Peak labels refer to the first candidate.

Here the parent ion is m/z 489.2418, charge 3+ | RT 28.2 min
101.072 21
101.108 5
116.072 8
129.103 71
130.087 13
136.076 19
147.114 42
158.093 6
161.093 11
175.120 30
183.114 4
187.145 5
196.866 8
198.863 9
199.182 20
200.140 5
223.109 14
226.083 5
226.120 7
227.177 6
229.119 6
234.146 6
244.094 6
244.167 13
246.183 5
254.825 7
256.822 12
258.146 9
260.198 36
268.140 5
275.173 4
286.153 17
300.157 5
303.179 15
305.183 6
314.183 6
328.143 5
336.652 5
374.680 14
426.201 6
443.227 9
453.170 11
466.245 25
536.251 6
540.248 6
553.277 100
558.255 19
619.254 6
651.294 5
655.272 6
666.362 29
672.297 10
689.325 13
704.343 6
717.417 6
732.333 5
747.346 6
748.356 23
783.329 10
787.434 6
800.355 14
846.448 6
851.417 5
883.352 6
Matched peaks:
175.12 → y1 +R
303.18 → y2 +Q
466.25 → y3 +Y
553.28 → y4 +S
666.36 → y5 +L
200.14 → b2 +KA
314.18 → b3 +N
443.23 → b4 +E
558.26 → b5 +D
672.30 → b6 +N
336.65 → b6 2+
800.36 → b7 +Q
158.09 → y1-NH3
286.15 → y2-NH3
536.25 → y4-NH3
268.14 → y4-H2O 2+
183.11 → b2-NH3
426.20 → b4-NH3
540.25 → b5-H2O
655.27 → b6-NH3
328.14 → b6-NH3 2+
783.33 → b7-NH3
101.11 → a1
226.08 → int. NE-H2O
244.09 → int. NE
101.07 → immonium Q
136.08 → immonium Y
Peptide call: KANEDNQLSYQR
ID confidence: 99%
Mass error: +5.3 ppm | Intensity explained: 47% | Observed mass: 1464.704 Da | Order not shown by the fragments: K1-A2

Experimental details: Organism: Candida albicans. Sample conditions: material: isolated mitochondria; extract: FASP trypsin digest. The peptides come from proteins digested with trypsin. Mass spectrometer LTQ Orbitrap Elite, fragmentation HCD.